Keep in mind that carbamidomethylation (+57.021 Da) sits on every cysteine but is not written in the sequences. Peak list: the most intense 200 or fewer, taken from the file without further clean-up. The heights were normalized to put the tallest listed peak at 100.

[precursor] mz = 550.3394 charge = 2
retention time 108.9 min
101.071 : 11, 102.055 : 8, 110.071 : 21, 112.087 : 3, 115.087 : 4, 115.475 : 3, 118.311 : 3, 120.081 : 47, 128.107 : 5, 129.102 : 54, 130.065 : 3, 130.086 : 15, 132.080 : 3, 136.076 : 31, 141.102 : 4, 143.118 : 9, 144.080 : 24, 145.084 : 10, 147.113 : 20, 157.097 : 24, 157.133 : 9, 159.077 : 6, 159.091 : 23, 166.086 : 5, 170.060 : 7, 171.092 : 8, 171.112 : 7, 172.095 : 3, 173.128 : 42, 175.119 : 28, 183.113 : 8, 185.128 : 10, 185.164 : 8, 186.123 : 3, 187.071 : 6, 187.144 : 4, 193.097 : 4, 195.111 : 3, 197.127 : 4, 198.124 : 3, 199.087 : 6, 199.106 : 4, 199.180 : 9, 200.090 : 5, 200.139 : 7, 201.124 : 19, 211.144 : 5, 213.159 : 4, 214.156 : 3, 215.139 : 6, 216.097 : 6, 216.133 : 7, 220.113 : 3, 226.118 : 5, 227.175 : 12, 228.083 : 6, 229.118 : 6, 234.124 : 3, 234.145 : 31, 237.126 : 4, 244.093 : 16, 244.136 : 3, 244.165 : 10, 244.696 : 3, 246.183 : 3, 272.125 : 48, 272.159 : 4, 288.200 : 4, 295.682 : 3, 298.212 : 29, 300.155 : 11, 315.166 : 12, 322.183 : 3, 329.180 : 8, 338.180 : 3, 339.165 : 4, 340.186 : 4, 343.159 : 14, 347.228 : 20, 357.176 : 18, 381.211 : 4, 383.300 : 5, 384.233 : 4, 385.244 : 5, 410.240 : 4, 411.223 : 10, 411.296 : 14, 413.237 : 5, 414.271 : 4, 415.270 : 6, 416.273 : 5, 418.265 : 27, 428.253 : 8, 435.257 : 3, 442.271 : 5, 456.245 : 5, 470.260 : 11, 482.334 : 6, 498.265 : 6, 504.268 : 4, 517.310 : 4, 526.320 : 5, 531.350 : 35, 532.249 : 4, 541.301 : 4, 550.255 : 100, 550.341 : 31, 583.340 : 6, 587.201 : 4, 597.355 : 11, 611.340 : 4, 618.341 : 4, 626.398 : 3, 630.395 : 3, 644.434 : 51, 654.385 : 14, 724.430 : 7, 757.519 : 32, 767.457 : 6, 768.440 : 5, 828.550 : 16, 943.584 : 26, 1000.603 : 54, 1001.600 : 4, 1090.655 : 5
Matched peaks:
147.11,y1 +K
234.15,y2 +S
347.23,y3 +I
418.27,y4 +A
531.35,y5 +L
644.43,y6 +L
757.52,y7 +L
828.55,y8 +A
943.58,y9 +D
1000.60,y10 +G
157.10,b2 +VG
272.13,b3 +D
343.16,b4 +A
456.25,b5 +L
130.09,y1-NH3
216.13,y2-H2O
129.10,a2
315.17,a4
428.25,a5
550.34,precursor++
244.09,int. GDA
272.16,int. AIS
298.21,int. ALL
300.16,int. DAL
357.18,int. GDAL
385.24,int. LAIS
411.30,int. ALLL
413.24,int. DALL
1001.60,y10 isotope
Putative peptide: VGDALLLAISK
Conf.: very high
PTMs: none | Formula: C50H90N12O15 | Intensity explained: 44% | Cleavages seen: 10 of 10 | Stretches of unproven order: none

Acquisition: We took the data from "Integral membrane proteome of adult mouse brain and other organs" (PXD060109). The sample was obtained from Mus musculus. Sample details: genotype: wild type; material: spleen; extract: integral membrane fraction (carbonate-extracted); time: adult. The proteins were cleaved with trypsin.